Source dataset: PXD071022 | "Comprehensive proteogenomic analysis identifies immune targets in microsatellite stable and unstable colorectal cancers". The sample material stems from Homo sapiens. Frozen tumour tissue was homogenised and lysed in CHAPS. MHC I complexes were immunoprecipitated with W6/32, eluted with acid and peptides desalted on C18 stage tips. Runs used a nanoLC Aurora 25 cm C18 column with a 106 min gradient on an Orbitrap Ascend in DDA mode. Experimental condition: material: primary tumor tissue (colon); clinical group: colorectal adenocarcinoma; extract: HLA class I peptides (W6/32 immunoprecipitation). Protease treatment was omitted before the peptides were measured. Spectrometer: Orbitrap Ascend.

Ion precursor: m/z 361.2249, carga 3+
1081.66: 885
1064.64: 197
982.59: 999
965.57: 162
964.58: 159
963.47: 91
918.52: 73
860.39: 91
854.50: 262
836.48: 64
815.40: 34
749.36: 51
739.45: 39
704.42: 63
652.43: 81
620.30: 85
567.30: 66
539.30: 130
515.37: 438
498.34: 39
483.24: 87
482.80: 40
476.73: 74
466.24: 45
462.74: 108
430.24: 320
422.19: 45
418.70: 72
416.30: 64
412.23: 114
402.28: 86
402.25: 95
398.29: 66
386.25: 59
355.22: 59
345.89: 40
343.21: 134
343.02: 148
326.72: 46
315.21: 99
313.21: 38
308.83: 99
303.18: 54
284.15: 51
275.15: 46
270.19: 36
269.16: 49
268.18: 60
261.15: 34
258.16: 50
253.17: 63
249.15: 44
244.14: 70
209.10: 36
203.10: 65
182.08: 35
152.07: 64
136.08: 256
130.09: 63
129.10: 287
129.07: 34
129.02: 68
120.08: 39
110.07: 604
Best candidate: RSVSHLRKV
How sure: 99%
PTMs: none | Elemental formula: C46H84N18O12 | Intensity explained: 46% | Cleavages seen: 7 of 8 | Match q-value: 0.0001 | Source protein: Annexin A5 (ANXA5, P08758) | Position in protein: 201-209 | Observed mass: 1080.653 Da | Stretches of unproven order: R1-S2
Peaks accounted for:
402.28,y3 +RKV
515.37,y4 +L
652.43,y5 +H
326.72,y5++
739.45,y6 +S
244.14,b2 +RS
343.21,b3 +V
430.24,b4 +S
567.30,b5 +H
284.15,b5++
836.48,b7 +LR
964.58,b8 +K
482.80,b8++
498.34,y4-NH3
412.23,b4-H2O
275.15,b5-H2O++
315.21,a3
402.25,a4
539.30,a5
355.22,precursor-H2O+++
1081.66,precursor
398.29,int. LRK
110.07,imm(H)